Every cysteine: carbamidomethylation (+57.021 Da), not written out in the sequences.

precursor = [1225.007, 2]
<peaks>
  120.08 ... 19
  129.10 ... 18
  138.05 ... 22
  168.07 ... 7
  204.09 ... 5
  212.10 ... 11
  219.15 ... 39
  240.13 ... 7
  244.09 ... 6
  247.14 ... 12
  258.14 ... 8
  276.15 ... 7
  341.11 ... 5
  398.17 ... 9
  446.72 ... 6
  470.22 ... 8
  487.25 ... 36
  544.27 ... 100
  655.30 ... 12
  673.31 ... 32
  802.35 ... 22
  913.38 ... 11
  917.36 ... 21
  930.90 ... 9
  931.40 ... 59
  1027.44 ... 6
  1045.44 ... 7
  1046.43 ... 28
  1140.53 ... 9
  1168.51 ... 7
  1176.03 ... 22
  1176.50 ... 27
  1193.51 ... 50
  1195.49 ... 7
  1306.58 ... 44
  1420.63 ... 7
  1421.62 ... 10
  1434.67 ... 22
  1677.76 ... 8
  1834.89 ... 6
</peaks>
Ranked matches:
1. VFEDNS(+79.97)NEKLFDEEEGPNEK - 99%
Molecular formula: C101H150N25O44P
Monoisotopic mass: 2448.0006 Da
Bond coverage: 12 of 19
Protein match: 17S U2 SnRNP complex component HTATSF1 (Htatsf1, Q8BGC0)
Taxon: Mus musculus
Order taken from the database: V1-F2, E3-S6, N7-E8, P17-N18, E19-K20
Ion assignments:
ion	m/z
immonium F	120.08
y1-H2O	129.10
int(PN)	212.10
a2	219.15
int(NE)	244.09
b2	247.14
y2-H2O	258.14
y2	276.15
int(EGPN)	398.17
y4-NH3	470.22
y4	487.25
y5	544.27
y6-H2O	655.30
y6	673.31
y7	802.35
y8-H2O	913.38
b8-H3PO4	917.36
y16-H3PO4++	930.90
y8	931.40
b9-H3PO4	1045.44
y9	1046.43
parent-H3PO4++	1176.03
y10	1193.51
y11	1306.58
b12-H3PO4	1420.63
b12-H3PO4 isotope	1421.62
y12	1434.67
y14	1677.76

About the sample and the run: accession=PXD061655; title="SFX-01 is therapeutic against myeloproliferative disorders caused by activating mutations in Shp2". The analysed material came from Mus musculus. The sample: material: CD11b+ myeloid bone marrow cells; genotype: Ptpn11 D61G heterozygous; time: 2 h; medium: serum-free medium; extract: TiO2-enriched phosphopeptides. Cleavage enzyme: trypsin. Spectra from Q Exactive.